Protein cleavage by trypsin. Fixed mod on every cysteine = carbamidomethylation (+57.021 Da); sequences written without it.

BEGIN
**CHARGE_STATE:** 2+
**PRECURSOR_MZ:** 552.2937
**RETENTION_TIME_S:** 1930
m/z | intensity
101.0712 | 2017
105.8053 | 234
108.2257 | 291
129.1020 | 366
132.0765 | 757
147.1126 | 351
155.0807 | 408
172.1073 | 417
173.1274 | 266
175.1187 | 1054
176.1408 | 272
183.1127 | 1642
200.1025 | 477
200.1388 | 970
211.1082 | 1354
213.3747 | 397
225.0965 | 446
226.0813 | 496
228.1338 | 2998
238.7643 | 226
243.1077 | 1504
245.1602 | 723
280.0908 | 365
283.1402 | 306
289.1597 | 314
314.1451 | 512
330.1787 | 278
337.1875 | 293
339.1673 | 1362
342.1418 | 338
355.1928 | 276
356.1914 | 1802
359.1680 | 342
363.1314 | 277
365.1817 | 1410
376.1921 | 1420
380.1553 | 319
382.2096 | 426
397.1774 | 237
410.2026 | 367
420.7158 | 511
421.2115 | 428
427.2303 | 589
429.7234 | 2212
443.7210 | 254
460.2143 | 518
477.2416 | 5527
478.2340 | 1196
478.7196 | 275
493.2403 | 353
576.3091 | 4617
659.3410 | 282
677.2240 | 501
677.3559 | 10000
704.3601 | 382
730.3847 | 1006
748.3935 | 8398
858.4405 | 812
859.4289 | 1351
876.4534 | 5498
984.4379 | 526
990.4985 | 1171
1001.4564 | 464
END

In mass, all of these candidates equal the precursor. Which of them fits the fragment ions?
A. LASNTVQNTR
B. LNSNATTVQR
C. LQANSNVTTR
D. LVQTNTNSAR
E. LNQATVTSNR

Select E (LNQATVTSNR). Matched b and y ions stand at 2 for A, 4 for B, 4 for C, 3 for D and 12 for E.

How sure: 99%
Annotation:
175.12: y1
289.16: y2
376.19: y3
477.24: y4
576.31: y5
677.36: y6
748.39: y7
876.45: y8
990.50: y9
228.13: b2
356.19: b3
427.23: b4
359.17: y3-NH3
460.21: y4-NH3
659.34: y6-H2O
330.18: y6-H2O++
730.38: y7-H2O
858.44: y8-H2O
859.43: y8-NH3
429.72: y8-H2O++
211.11: b2-NH3
339.17: b3-NH3
410.20: b4-NH3
200.14: a2
172.11: internal-QA-CO
200.10: internal-QA
243.11: internal-NQ
314.15: internal-NQA
101.07: imm Q